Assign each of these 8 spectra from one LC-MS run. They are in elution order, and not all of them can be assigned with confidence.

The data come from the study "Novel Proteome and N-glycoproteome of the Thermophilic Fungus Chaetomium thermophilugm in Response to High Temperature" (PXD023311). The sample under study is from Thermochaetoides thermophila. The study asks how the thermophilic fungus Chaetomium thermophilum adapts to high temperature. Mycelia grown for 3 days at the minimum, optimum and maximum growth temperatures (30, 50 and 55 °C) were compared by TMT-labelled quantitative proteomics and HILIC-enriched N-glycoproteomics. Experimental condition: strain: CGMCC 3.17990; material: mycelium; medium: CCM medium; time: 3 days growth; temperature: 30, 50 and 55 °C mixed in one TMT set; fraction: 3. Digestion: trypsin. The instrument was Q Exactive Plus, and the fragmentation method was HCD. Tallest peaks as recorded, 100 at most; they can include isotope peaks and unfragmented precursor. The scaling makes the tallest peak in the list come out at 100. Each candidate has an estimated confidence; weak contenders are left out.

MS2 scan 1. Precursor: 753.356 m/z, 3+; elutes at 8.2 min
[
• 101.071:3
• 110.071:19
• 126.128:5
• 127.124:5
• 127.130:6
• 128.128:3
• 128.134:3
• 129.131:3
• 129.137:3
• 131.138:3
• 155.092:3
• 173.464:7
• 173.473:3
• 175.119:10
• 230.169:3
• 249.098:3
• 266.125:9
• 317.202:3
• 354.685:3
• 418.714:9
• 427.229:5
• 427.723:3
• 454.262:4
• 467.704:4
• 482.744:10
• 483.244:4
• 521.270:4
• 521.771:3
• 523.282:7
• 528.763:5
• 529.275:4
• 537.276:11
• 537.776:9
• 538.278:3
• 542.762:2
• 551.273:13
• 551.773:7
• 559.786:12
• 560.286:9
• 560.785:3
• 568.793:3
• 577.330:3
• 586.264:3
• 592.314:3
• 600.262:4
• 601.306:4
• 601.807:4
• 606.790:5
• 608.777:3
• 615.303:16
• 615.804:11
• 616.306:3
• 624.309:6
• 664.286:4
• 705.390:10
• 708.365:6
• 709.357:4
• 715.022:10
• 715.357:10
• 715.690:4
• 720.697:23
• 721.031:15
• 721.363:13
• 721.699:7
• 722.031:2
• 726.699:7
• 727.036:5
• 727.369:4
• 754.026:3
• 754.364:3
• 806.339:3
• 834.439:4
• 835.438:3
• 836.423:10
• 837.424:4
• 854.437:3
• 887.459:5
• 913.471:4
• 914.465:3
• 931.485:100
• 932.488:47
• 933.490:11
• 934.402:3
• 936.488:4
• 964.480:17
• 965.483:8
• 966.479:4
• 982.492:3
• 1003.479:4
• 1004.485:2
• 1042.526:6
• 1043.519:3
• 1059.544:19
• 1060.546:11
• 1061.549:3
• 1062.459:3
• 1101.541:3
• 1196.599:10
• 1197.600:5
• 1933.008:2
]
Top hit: [+229.1629]-SHS[+79.9663]GQQQHQPEQTTTVR (98%)
Chemical formula: C86[13C]4H146N30[15N]O35P | Bonds covered: 11 of 16 | Order not fixed by the main ion series: S3-Q5, T13-V16
Assignments:
imm(Q): 101.07
imm(H): 110.07
reporter ion: 126.13
reporter ion: 127.12
reporter ion: 127.13
reporter ion: 128.13
reporter ion: 128.13
reporter ion: 129.13
reporter ion: 129.14
reporter ion: 131.14
y1: 175.12
cleaved tag: 230.17
QH internal: 266.13
b1: 317.20
b5-H3PO4++: 354.69
b6-H3PO4++: 418.71
b2: 454.26
b6++: 467.70
b7-H3PO4++: 482.74
b7-H3PO4++ isotope: 483.24
y9-H2O++: 521.27
y9-H2O++ isotope: 521.77
b3-H3PO4: 523.28
b8-H3PO4++: 551.27
b8-H3PO4++ isotope: 551.77
y5: 577.33
b8++: 600.26
b9-H3PO4++: 615.30
b9-H3PO4++ isotope: 615.80
b9-H3PO4++ 2nd isotope: 616.31
b9++: 664.29
y6: 705.39
b5-H3PO4: 708.37
prec-H3PO4+++: 720.70
prec-H3PO4+++ isotope: 721.03
prec-H3PO4+++ 2nd isotope: 721.36
prec-H3PO4+++ 3rd isotope: 721.70
b5: 806.34
y7: 834.44
y7 isotope: 835.44
b6-H3PO4: 836.42
b6-H3PO4 isotope: 837.42
y8-H2O: 913.47
y8: 931.49
y8 isotope: 932.49
y8 2nd isotope: 933.49
b6: 934.40
b7-H3PO4: 964.48
b7-H3PO4 isotope: 965.48
b7-H3PO4 2nd isotope: 966.48
y9-NH3: 1042.53
y9: 1059.54
y9 isotope: 1060.55
y9 2nd isotope: 1061.55
b7: 1062.46
b8-H3PO4: 1101.54
y10: 1196.60
y10 isotope: 1197.60

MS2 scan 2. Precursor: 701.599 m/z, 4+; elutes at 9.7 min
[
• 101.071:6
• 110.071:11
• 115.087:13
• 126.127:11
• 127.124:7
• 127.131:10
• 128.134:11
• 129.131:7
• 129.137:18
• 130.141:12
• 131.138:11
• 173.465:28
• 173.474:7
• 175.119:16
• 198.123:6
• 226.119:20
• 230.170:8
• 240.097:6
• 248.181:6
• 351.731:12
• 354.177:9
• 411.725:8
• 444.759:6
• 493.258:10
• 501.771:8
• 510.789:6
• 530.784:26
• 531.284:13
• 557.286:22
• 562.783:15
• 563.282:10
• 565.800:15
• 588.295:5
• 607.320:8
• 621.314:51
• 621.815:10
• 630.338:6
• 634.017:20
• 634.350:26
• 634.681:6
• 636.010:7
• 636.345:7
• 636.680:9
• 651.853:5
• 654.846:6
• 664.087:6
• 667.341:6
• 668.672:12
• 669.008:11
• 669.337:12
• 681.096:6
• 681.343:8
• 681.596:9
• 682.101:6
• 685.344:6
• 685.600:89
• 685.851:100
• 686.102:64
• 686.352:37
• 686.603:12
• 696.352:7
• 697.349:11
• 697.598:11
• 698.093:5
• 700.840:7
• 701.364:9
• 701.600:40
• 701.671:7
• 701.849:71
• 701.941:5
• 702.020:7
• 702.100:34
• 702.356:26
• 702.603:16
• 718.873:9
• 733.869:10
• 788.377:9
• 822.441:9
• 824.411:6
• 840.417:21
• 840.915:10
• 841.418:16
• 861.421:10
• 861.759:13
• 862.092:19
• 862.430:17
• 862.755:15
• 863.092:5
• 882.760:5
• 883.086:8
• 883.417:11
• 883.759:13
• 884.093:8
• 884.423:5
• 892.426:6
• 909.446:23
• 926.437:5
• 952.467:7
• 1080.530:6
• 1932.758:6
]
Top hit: [+229.1629]-K[+229.1629]DSSGSSNSQQN[+0.9840]GDK[+229.1629]EM[+15.9949]GSR (80%)
Assignments:
imm(Q): 101.07
reporter ion: 126.13
reporter ion: 127.12
reporter ion: 127.13
reporter ion: 128.13
reporter ion: 129.13
reporter ion: 129.14
reporter ion: 130.14
reporter ion: 131.14
y1: 175.12
cleaved tag: 230.17
b2++: 351.73
b6++: 510.79
y8-CH4SO++: 530.78
y8-CH4SO++ isotope: 531.28
y8++: 562.78
y8++ isotope: 563.28
b9++: 654.85
prec-CH4SO++++: 685.60
prec-CH4SO++++ isotope: 685.85
prec-CH4SO++++ 2nd isotope: 686.10
prec-CH4SO++++ 3rd isotope: 686.35
prec-NH3++++: 697.35
prec-NH3++++ isotope: 697.60
prec++++: 701.60
prec++++ isotope: 701.85
prec++++ 2nd isotope: 702.10
prec++++ 3rd isotope: 702.36
b10++: 718.87
b12++: 840.42
b12++ isotope: 840.92
b12++ 2nd isotope: 841.42
b14++: 926.44

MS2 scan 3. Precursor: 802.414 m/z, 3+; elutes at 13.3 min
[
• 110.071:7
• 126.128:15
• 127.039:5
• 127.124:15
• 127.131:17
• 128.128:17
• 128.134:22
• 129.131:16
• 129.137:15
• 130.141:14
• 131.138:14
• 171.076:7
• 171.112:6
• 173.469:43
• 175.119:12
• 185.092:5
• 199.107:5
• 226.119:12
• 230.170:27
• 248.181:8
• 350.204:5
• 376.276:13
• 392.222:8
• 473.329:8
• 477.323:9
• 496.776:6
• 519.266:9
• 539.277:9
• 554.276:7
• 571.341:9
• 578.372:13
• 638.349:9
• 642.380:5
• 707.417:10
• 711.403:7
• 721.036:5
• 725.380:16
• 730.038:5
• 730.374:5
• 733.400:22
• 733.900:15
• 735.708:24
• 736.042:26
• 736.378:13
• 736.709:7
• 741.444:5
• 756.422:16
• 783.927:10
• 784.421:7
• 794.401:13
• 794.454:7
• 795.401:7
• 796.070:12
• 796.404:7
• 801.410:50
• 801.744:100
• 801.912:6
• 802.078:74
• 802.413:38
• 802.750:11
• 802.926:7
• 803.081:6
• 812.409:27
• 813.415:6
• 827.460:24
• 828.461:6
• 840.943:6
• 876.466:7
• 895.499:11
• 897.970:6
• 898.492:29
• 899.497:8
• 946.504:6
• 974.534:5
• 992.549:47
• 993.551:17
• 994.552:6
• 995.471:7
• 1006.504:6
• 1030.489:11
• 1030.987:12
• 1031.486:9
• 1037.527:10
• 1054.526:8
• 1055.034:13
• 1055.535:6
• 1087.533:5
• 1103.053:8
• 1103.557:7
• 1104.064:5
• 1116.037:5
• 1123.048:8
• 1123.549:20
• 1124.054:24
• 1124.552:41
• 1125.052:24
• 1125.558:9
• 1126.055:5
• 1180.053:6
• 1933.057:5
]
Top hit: [+229.1629]-H[+57.0215]DVSSPQSTSTPTSETTK[+229.1629] (90%)
Chemical formula: C94[13C]8H167N25[15N]2O39 | Bonds covered: 13 of 17 | Order not fixed by the main ion series: H1-D2, P6-Q7, T9-T11
Assignments:
imm(H): 110.07
reporter ion: 126.13
reporter ion: 127.12
reporter ion: 127.13
reporter ion: 128.13
reporter ion: 128.13
reporter ion: 129.13
reporter ion: 129.14
reporter ion: 130.14
reporter ion: 131.14
cleaved tag: 230.17
y1: 376.28
y2: 477.32
y7++: 496.78
b7++: 519.27
b2: 539.28
b8-NH3++: 554.28
y3: 578.37
b3: 638.35
y4: 707.42
b4: 725.38
a5: 784.42
b5-H2O: 794.40
y5: 794.45
b5-H2O isotope: 795.40
b5-H2O 2nd isotope: 796.40
prec+++: 802.41
prec+++ isotope: 802.75
prec+++ 2nd isotope: 803.08
b5: 812.41
b5 isotope: 813.42
y14++: 840.94
y6: 895.50
y7-H2O: 974.53
y7: 992.55
y7 isotope: 993.55
y7 2nd isotope: 994.55
b7: 1037.53
b8: 1124.55
b8 isotope: 1125.56

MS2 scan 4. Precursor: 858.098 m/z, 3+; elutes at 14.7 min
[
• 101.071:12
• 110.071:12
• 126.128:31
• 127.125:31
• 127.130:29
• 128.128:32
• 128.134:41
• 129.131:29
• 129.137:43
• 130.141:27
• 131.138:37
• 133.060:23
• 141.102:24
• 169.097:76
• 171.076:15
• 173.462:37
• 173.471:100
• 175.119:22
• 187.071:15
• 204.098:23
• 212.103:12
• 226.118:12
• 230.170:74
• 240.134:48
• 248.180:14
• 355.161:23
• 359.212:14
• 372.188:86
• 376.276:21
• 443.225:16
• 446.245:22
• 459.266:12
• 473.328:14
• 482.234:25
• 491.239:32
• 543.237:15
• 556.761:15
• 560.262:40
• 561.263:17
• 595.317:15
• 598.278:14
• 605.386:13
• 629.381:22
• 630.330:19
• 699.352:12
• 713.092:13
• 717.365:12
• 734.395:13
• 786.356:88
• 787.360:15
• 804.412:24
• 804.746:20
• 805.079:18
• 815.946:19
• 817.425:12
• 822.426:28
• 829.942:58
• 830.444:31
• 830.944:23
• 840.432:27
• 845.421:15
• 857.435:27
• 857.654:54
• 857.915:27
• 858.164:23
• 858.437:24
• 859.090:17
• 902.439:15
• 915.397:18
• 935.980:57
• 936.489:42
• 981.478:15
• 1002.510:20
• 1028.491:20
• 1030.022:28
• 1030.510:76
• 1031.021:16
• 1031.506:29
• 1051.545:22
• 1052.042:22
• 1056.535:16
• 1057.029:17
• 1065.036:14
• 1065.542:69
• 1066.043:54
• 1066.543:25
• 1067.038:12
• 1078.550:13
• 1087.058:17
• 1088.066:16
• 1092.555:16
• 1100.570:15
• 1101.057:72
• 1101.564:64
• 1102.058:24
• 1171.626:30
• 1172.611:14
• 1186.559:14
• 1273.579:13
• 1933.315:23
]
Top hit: [+229.1629]-ESPSSQGQPSSK[+229.1629]PDTSAAPAAN (99%)
Chemical formula: C101[13C]8H176N28[15N]2O41 | Bonds covered: 14 of 21 | Specificity: one end was not made by the enzyme | Order not fixed by the main ion series: P3-S4, P9-K12, P13-D14, T15-S16, P19-A20
Assignments:
imm(Q): 101.07
reporter ion: 126.13
reporter ion: 127.13
reporter ion: 127.13
reporter ion: 128.13
reporter ion: 128.13
reporter ion: 129.13
reporter ion: 129.14
reporter ion: 130.14
reporter ion: 131.14
y1: 133.06
y2-NH3: 187.07
y2: 204.10
cleaved tag: 230.17
AAP internal: 240.13
y4-NH3: 355.16
b1: 359.21
y4: 372.19
y5: 443.23
b2: 446.25
PDTSAA internal: 543.24
PSSK[+229.1629] internal: 629.38
b4: 630.33
b5-H2O: 699.35
b5: 717.37
a6: 817.43
b12++: 829.94
b12++ isotope: 830.44
b12++ 2nd isotope: 830.94
b6: 845.42
b7: 902.44
b14++: 935.98
b14++ isotope: 936.49
a8: 1002.51
b16++: 1030.02
b8: 1030.51
b8 isotope: 1031.51
b17-H2O++: 1056.54
b17-H2O++ isotope: 1057.03
b17++: 1065.54
b17++ isotope: 1066.04
b17++ 2nd isotope: 1066.54
b17++ 3rd isotope: 1067.04
b18++: 1101.06
b18++ isotope: 1101.56
b18++ 2nd isotope: 1102.06

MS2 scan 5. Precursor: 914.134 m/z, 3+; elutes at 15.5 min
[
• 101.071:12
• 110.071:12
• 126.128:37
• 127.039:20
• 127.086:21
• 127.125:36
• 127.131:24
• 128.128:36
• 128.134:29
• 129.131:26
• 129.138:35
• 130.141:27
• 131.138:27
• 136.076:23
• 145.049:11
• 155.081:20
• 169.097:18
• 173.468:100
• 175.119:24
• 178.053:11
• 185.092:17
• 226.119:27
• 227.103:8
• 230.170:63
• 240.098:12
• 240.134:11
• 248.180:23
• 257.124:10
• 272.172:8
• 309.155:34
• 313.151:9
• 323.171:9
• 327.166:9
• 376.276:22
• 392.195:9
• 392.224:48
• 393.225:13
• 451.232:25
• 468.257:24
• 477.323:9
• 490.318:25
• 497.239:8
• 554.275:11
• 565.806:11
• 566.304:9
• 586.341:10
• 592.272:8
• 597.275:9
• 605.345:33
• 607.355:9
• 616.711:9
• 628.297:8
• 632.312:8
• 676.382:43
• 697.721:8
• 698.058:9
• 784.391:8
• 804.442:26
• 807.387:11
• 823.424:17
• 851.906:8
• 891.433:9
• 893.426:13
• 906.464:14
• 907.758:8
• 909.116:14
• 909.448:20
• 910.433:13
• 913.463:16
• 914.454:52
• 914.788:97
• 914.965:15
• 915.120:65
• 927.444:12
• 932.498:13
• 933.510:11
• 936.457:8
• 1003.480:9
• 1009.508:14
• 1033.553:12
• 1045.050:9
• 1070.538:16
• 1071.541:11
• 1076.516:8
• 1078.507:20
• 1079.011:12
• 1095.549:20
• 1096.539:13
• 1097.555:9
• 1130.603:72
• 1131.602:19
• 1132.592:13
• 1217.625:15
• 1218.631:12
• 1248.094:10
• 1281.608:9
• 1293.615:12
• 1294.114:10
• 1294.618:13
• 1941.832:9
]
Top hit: [+229.1629]-PAAPSTSSPAPGATTSPTQQADNK[+229.1629] (90%)
Chemical formula: C110[13C]8H192N30[15N]2O42 | Bonds covered: 9 of 23 | Order not fixed by the main ion series: P1-T15
Assignments:
imm(Q): 101.07
reporter ion: 126.13
reporter ion: 127.13
reporter ion: 127.13
reporter ion: 128.13
reporter ion: 128.13
reporter ion: 129.13
reporter ion: 129.14
reporter ion: 130.14
reporter ion: 131.14
APG internal: 226.12
cleaved tag: 230.17
AAP internal: 240.13
PTQ-H2O internal: 309.16
PAPG internal: 323.17
PTQ internal: 327.17
y1: 376.28
y2: 490.32
y8++: 565.81
y8++ isotope: 566.30
y3: 605.35
y4: 676.38
y5: 804.44
y6: 932.50
y6 isotope: 933.51
y7: 1033.55
y8: 1130.60
y8 isotope: 1131.60
y9: 1217.63
y9 isotope: 1218.63

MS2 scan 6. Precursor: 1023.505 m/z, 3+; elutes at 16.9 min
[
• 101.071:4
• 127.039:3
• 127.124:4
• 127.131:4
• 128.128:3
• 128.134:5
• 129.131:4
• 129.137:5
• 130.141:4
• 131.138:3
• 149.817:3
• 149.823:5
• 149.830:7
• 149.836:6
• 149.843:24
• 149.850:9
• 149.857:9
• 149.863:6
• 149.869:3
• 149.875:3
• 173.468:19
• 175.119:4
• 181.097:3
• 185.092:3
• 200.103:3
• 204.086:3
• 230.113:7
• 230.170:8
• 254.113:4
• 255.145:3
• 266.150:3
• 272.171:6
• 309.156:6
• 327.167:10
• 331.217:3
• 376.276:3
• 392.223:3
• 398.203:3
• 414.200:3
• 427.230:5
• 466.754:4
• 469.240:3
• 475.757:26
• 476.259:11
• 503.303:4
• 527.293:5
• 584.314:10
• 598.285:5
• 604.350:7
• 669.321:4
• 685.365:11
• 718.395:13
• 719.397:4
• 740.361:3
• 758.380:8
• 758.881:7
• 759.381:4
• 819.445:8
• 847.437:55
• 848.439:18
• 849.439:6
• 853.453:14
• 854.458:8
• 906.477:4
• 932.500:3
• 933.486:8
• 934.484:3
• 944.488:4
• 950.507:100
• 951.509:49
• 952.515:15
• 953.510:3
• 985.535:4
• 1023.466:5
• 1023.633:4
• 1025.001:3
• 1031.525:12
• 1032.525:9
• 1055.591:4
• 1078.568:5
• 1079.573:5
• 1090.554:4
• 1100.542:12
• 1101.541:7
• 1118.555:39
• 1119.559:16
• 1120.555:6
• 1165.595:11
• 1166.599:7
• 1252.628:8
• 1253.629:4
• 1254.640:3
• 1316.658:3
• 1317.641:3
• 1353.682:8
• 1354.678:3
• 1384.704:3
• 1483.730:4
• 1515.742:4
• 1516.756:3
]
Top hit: [+229.1629]-TTATNEPSSPTQAAETSSQPPATGPSAPR (99%)
Chemical formula: C124[13C]4H207N36[15N]O50 | Bonds covered: 21 of 28 | Specificity: one end was not made by the enzyme | Order not fixed by the main ion series: T2-A3, P10-T11, Q12-A13, A14-E15, P21-A22, P25-A27
Assignments:
imm(Q): 101.07
reporter ion: 127.12
reporter ion: 127.13
reporter ion: 128.13
reporter ion: 128.13
reporter ion: 129.13
reporter ion: 129.14
reporter ion: 130.14
reporter ion: 131.14
y1: 175.12
PS internal: 185.09
QA internal: 200.10
TQ internal: 230.11
cleaved tag: 230.17
y2-NH3: 255.15
PPA internal: 266.15
y2: 272.17
PTQ-H2O internal: 309.16
PTQ internal: 327.17
b1: 331.22
PTQA internal: 398.20
SPTQ internal: 414.20
y9++: 427.23
y10-H2O++: 466.75
PTQAA internal: 469.24
y10++: 475.76
y10++ isotope: 476.26
b3: 503.30
y5: 527.29
y6: 584.31
PSSPTQ internal: 598.29
b4: 604.35
y7: 685.37
b5: 718.40
b5 isotope: 719.40
a6: 819.45
b6: 847.44
b6 isotope: 848.44
b6 2nd isotope: 849.44
y9: 853.45
y9 isotope: 854.46
y10-H2O: 932.50
y10-NH3: 933.49
y10-NH3 isotope: 934.48
b7: 944.49
y10: 950.51
y10 isotope: 951.51
y10 2nd isotope: 952.52
y10 3rd isotope: 953.51
b8: 1031.53
b8 isotope: 1032.53
y11: 1078.57
y11 isotope: 1079.57
a9: 1090.55
b9-H2O: 1100.54
b9-H2O isotope: 1101.54
b9: 1118.56
b9 isotope: 1119.56
b9 2nd isotope: 1120.56
y12: 1165.60
y12 isotope: 1166.60
y13: 1252.63
y13 isotope: 1253.63
y13 2nd isotope: 1254.64
b11: 1316.66
y14: 1353.68
y14 isotope: 1354.68
b13: 1515.74
b13 isotope: 1516.76

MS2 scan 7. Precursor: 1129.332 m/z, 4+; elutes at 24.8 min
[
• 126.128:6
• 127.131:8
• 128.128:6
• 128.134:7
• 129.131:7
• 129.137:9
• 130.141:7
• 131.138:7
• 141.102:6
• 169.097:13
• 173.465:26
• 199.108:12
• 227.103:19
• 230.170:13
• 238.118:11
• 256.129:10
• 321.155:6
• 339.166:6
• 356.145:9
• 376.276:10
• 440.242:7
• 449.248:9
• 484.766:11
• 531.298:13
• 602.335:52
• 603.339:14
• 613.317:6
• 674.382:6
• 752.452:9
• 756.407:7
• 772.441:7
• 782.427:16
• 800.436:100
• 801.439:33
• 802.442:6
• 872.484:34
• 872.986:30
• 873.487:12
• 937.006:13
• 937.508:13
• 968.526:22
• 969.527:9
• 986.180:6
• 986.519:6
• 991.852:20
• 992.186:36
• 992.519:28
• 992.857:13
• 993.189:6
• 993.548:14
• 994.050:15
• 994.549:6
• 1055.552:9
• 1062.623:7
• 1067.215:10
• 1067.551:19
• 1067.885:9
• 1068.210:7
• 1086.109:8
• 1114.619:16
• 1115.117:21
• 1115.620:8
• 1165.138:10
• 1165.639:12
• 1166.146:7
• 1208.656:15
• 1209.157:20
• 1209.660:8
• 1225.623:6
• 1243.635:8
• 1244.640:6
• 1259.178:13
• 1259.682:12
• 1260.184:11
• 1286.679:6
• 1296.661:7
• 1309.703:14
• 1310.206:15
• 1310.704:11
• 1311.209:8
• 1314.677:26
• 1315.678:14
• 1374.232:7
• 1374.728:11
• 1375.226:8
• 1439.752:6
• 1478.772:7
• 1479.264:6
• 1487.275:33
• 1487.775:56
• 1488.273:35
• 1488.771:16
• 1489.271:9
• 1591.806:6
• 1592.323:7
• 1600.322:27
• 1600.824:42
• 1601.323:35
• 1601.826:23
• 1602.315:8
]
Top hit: [+229.1629]-AGAEQ[+0.9840]LPDLDVADIFEK[+229.1629]VM[+15.9949]SQSQEAPAAASAAAQQQPVR isolated at M+1 (30%) / [+229.1629]-ERSPTPPPPNAK[+229.1629]TYLFEFEVEDTGPGIPESMHEK[+229.1629] (15%)
Assignments (top candidate):
reporter ion: 126.13
reporter ion: 127.13
reporter ion: 128.13
reporter ion: 128.13
reporter ion: 129.13
reporter ion: 129.14
reporter ion: 130.14
reporter ion: 131.14
cleaved tag: 230.17
y8++: 449.25
y9++: 484.77
a6: 772.44
b6-H2O: 782.43
b6: 800.44
b6 isotope: 801.44
b6 2nd isotope: 802.44
y9: 968.53
y9 isotope: 969.53
y10: 1055.55

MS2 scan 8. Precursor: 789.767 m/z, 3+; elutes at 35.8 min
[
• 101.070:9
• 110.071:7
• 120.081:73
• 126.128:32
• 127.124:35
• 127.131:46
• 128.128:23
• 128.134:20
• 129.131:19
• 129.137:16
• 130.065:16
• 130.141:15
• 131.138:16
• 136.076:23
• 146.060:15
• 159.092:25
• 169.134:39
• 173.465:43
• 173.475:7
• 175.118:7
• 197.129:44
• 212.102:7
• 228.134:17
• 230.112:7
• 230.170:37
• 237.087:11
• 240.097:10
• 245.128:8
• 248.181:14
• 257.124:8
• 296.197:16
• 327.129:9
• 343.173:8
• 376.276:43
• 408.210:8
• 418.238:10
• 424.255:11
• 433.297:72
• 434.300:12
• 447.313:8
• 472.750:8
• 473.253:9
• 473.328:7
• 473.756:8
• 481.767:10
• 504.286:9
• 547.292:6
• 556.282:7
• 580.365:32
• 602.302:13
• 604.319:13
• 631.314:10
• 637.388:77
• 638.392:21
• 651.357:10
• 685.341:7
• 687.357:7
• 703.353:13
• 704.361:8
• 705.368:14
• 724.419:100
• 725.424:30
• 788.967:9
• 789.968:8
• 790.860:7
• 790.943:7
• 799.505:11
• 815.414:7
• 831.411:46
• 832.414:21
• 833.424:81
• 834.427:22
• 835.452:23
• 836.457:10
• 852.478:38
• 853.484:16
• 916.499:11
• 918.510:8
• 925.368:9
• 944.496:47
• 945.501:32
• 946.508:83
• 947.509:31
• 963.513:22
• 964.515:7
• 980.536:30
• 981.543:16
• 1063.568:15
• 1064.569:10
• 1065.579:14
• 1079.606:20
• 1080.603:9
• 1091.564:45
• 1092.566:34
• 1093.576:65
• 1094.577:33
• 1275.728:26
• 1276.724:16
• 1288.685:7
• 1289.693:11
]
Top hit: [+229.1629]-AN[+0.9840]WTQLFPVVQQSGFGK[+229.1629] isolated at M+1 (90%)
Chemical formula: C105[13C]8H170N24[15N]2O29 | Bonds covered: 12 of 16 | Order not fixed by the main ion series: A1-T4, P8-V9
Assignments:
imm(Q): 101.07
imm(F): 120.08
reporter ion: 126.13
reporter ion: 127.12
reporter ion: 127.13
reporter ion: 128.13
reporter ion: 128.13
reporter ion: 129.13
reporter ion: 129.14
reporter ion: 130.14
reporter ion: 131.14
imm(W): 159.09
PV-CO internal: 169.13
PV internal: 197.13
TQ-H2O internal: 212.10
VQ internal: 228.13
TQ internal: 230.11
cleaved tag: 230.17
FP internal: 245.13
QQ internal: 257.12
PVV internal: 296.20
y1: 376.28
PVVQ internal: 424.26
y2: 433.30
y2 isotope: 434.30
y7-H2O++: 481.77
y3: 580.37
y4: 637.39
y4 isotope: 638.39
b4: 703.35
b4 isotope: 704.36
y5: 724.42
y5 isotope: 725.42
b5: 831.41
b5 isotope: 832.41
y6-NH3: 835.45
y6-NH3 isotope: 836.46
y6: 852.48
y6 isotope: 853.48
b6: 944.50
b6 isotope: 945.50
y7-NH3: 963.51
y7-NH3 isotope: 964.52
y7: 980.54
y7 isotope: 981.54
y8: 1079.61
y8 isotope: 1080.60
b7: 1091.56
b7 isotope: 1092.57
y10: 1275.73
y10 isotope: 1276.72